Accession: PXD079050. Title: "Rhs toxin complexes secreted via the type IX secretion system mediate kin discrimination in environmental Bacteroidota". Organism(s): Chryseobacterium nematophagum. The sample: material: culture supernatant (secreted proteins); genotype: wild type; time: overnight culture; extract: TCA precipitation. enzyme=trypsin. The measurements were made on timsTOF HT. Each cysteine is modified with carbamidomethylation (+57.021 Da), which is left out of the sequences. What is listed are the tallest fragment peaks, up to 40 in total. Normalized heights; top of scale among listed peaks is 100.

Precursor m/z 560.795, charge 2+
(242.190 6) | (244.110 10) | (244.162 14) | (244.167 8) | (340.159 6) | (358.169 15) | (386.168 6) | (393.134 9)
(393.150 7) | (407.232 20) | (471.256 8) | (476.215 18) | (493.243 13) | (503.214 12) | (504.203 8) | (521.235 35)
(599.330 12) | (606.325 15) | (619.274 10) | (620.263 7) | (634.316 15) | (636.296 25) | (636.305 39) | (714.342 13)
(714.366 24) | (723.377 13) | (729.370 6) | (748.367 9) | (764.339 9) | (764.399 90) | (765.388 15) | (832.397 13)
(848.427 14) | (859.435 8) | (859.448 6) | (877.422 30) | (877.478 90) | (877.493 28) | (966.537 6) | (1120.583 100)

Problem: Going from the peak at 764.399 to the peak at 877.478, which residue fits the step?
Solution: Delta = 113.079; match: leucine or isoleucine (L/I) (residue mass 113.084).

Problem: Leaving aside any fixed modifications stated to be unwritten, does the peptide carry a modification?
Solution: No, nothing to report.

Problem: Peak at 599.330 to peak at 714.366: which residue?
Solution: Taking the difference yields 115.036, in agreement with aspartate (D), residue mass 115.027.

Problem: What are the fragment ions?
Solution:
244.110  b2
244.167  y2
407.232  y3
471.256  int IKND
521.235  int KNDY
599.330  b5
619.274  y5-NH3
636.296  y5
714.366  b6
764.399  y6
877.422  b7
877.478  y7
1120.583  prec

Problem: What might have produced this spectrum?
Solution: GWIKNDYPK
How sure: very high

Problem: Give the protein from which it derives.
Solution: Streptolysin O (D1632_04100, A0A3M7LEK3), residues 237 to 245.

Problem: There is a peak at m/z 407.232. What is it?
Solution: For m/z 407.232, the assignment is y3: the last 3 residues (YPK), charge 1+.